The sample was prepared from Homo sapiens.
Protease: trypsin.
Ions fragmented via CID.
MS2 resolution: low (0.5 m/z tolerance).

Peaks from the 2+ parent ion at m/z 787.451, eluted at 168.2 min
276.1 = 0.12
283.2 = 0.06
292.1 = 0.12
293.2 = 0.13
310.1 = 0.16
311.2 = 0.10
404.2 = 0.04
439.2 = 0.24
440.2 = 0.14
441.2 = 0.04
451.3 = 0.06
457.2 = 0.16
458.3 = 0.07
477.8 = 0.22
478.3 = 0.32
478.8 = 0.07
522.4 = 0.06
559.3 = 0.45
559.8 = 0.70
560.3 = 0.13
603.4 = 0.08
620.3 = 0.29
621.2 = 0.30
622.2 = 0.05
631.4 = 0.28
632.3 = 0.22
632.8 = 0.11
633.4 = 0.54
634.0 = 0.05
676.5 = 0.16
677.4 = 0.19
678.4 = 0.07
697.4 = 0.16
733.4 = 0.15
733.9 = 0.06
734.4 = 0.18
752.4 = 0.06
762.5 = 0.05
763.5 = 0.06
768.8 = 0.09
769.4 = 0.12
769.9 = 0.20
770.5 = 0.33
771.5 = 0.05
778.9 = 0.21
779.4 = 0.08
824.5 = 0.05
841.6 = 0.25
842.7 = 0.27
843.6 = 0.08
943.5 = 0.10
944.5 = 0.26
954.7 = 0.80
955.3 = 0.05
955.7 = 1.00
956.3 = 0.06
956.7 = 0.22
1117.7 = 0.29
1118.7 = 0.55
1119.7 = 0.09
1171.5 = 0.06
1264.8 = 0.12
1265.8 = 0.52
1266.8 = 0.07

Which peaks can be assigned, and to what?
310.1 y2 +QY, 457.2 y3 +F, 620.3 y4 +Y, 733.4 y5 +I, 943.5 y7 +PL, 404.2 b1 +[+304.2071]-V, 631.4 b3 +NL, 841.6 b5 +PL, 954.7 b6 +I, 1117.7 b7 +Y, 1264.8 b8 +F, 292.1 y2-H2O, 293.2 y2-NH3, 439.2 y3-H2O, 824.5 b5-NH3

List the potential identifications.
[+304.2071]-VNLPLIYFQY
How sure: 99%
Other possibilities: nothing close

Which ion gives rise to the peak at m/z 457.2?
The peak at m/z 457.2 comes from y3, that is, the last 3 residues (FQY), charge 1+.